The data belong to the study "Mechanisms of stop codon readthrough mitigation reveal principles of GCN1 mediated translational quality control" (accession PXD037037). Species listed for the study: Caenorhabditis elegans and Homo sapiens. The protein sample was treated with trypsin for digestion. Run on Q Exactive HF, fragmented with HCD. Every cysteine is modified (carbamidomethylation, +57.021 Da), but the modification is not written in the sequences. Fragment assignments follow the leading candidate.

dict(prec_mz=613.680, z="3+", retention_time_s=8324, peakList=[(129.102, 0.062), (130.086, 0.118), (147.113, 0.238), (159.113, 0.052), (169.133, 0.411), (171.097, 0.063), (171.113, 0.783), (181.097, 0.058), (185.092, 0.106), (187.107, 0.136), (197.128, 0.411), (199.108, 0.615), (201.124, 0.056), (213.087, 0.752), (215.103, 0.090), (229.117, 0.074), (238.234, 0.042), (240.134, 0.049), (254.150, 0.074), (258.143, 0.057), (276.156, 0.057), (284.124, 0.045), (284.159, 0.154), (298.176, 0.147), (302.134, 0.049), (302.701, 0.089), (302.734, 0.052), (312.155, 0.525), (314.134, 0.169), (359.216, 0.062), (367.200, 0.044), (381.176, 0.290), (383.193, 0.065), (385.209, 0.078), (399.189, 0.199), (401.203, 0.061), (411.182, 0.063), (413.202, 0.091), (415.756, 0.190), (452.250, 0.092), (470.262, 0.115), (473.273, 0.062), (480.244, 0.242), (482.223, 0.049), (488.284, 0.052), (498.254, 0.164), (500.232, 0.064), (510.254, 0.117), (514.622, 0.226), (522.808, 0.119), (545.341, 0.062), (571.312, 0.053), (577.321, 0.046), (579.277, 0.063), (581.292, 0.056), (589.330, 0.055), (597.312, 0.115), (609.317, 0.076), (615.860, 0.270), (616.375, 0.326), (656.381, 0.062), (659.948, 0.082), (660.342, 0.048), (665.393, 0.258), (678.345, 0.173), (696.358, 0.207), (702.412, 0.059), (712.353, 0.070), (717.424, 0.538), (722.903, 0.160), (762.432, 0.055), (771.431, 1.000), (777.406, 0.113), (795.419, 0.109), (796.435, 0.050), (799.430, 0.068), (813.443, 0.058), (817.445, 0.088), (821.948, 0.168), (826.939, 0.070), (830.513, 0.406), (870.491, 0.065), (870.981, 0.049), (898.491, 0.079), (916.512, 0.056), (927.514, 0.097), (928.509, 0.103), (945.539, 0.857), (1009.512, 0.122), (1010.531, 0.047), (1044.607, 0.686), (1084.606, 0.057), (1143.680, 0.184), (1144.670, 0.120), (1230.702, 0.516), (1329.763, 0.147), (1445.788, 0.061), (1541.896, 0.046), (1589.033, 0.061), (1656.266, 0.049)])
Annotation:
* 147.113 = y1
* 276.156 = y2
* 545.341 = y4
* 616.375 = y5
* 717.424 = y6
* 359.216 = y6 2+
* 830.513 = y7
* 415.756 = y7 2+
* 945.539 = y8
* 473.273 = y8 2+
* 1044.607 = y9
* 522.808 = y9 2+
* 1143.680 = y10
* 1230.702 = y11
* 615.860 = y11 2+
* 1329.763 = y12
* 665.393 = y12 2+
* 722.903 = y13 2+
* 771.431 = y14 2+
* 514.622 = y14 3+
* 821.948 = y15 2+
* 870.491 = y16 2+
* 197.128 = b2
* 298.176 = b3
* 510.254 = b5
* 609.317 = b6
* 696.358 = b7
* 795.419 = b8
* 1009.512 = b10
* 129.102 = y1-H2O
* 130.086 = y1-NH3
* 258.143 = y2-H2O
* 927.514 = y8-H2O
* 928.509 = y8-NH3
* 656.381 = y12-H2O 2+
* 762.432 = y14-H2O 2+
* 813.443 = y15-NH3 2+
* 678.345 = b7-H2O
* 777.406 = b8-H2O
* 169.133 = a2
* 159.113 = internal VS-CO
* 171.113 = internal PT-CO
* 181.097 = internal PT-H2O
* 185.092 = internal PD-CO
* 187.107 = internal VS
* 199.108 = internal PT
* 201.124 = internal DL-CO
* 213.087 = internal PD
* 215.103 = internal DV
* 229.117 = internal DL
* 284.124 = internal DVS-H2O
* 302.134 = internal DVS
* 312.155 = internal PDV
* 314.134 = internal TPD
* 399.189 = internal PDVS
* 401.203 = internal DVSV
* 413.202 = internal TPDV
* 498.254 = internal PDVSV
Candidate: VPTPDVSVVDLTARLEK - 99%
Chemical formula: C81H139N21O27; Intensity explained: 80%; Backbone bonds with an ion: 15 of 16; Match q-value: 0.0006; Residues whose order the peaks leave open: R14-L15